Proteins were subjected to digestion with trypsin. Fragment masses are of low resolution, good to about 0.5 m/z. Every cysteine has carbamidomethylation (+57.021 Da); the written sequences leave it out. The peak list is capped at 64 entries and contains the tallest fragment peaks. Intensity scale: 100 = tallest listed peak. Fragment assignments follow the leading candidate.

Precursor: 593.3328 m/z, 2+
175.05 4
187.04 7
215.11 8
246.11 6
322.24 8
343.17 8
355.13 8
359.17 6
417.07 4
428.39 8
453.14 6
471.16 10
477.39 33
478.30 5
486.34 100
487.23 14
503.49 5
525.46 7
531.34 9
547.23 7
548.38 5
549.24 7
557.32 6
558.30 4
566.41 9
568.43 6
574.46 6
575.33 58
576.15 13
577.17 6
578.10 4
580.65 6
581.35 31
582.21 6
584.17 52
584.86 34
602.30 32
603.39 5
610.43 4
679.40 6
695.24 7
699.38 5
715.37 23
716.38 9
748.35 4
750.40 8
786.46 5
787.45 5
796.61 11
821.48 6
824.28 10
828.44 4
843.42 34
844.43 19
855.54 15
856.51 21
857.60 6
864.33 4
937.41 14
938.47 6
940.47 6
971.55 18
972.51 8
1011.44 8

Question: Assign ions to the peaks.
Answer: 175.05 y1 | 246.11 y2 | 359.17 y3 | 487.23 y4 | 602.30 y5 | 715.37 y6 | 786.46 y7 | 843.42 y8 | 971.55 y9 | 486.34 y9++ | 215.11 b2 | 343.17 b3 | 471.16 b5 | 699.38 b7 | 940.47 b9 | 1011.44 b10 | 477.39 y9-H2O++ | 453.14 b5-H2O | 566.41 b6-H2O | 187.04 a2 | 584.17 prec-H2O++ | 603.39 y5 isotope | 716.38 y6 isotope | 844.43 y8 isotope | 972.51 y9 isotope

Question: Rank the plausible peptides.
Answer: TLQGAIDQLAR (confident, 99%)

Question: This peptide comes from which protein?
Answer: Uncharacterized protein (CHLRE_01g028500v5, A0A2K3E6J9), residues 190 to 200.